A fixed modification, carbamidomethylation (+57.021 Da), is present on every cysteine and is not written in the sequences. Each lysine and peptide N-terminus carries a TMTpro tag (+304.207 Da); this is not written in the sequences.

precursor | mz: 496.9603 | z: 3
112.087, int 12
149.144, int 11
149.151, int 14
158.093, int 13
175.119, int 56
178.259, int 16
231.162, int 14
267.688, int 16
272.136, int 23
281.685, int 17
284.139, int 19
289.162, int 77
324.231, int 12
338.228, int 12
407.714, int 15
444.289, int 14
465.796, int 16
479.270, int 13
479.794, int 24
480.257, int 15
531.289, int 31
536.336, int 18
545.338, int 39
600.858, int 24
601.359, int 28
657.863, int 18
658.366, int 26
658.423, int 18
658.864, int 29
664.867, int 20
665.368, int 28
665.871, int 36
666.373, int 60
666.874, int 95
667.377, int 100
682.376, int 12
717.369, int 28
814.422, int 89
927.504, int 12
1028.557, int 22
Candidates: {"RTIPWLENR": 0.99}
Calculated mass: 1487.8533 Da; Precursor mass error: +3.8 ppm; Bonds covered: 8 of 8; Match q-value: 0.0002; Measured neutral mass: 1487.859 Da; Stretches of unproven order: none
Fragment assignments: 175.119 y1; 289.162 y2; 531.289 y4; 717.369 y5; 814.422 y6; 407.714 y6^2; 927.504 y7; 1028.557 y8; 231.162 b1^2; 281.685 b2^2; 338.228 b3^2; 479.794 b5^2; 536.336 b6^2; 600.858 b7^2; 158.093 y1-NH3; 272.136 y2-NH3; 545.338 b2-NH3; 658.423 b3-NH3; 284.139 int. PW; 112.087 immonium R-NH3; 601.359 b7^2 13C

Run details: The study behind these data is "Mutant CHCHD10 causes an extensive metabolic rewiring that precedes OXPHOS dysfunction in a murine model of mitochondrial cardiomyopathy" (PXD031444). The biological material was derived from Mus musculus. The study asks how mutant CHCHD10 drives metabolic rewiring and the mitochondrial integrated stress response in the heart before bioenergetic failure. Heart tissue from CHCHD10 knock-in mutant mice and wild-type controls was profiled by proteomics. Recorded for this sample: material: heart. The proteins underwent trypsin digestion. The spectra come from Orbitrap Fusion Lumos, and fragmentation was by HCD.